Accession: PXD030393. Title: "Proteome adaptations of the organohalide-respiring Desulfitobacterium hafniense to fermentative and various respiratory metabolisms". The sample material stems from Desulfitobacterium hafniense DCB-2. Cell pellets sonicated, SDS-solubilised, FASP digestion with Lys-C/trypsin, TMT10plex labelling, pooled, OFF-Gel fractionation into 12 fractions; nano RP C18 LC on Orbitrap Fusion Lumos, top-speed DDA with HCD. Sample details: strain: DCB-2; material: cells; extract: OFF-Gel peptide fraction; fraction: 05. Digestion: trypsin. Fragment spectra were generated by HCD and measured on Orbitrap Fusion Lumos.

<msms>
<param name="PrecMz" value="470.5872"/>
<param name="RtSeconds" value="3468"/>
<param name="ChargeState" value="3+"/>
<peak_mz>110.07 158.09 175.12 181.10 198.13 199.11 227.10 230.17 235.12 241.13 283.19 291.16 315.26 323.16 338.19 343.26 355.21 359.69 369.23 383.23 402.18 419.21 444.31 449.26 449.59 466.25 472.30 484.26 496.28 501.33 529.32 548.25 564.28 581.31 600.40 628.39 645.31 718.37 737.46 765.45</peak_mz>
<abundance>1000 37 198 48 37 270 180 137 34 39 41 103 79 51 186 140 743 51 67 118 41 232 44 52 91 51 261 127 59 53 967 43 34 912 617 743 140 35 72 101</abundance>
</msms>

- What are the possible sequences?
  [+229.1629]-LEGVHPEPM[+15.9949]R
Estimated confidence: 99%

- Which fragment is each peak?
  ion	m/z
imm. H	110.07
y1-NH3	158.09
y1	175.12
PE-CO internal	199.11
PE internal	227.10
tag ion	230.17
HP internal	235.12
y5-CH4SO²⁺	291.16
a1	315.26
y5²⁺	323.16
b1	343.26
y3-CH4SO	355.21
b5²⁺	383.23
y3-NH3	402.18
y3	419.21
a2	444.31
parent-CH4SO³⁺	449.26
b2	472.30
y4-CH4SO	484.26
b7²⁺	496.28
a3	501.33
b3	529.32
y4	548.25
y5-CH4SO	581.31
a4	600.40
b4	628.39
y5	645.31
y6-CH4SO	718.37
a5	737.46
b5	765.45

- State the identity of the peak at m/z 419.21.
  m/z 419.21 represents y3, namely the last 3 residues (PMR), charge 1+.

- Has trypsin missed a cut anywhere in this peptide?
  None present.

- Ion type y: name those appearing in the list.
  y1, y3, y4 and y5.

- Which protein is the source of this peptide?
  AAA+ ATPase domain-containing protein (Dhaf_3284, B8G2F2), residues 223 to 232.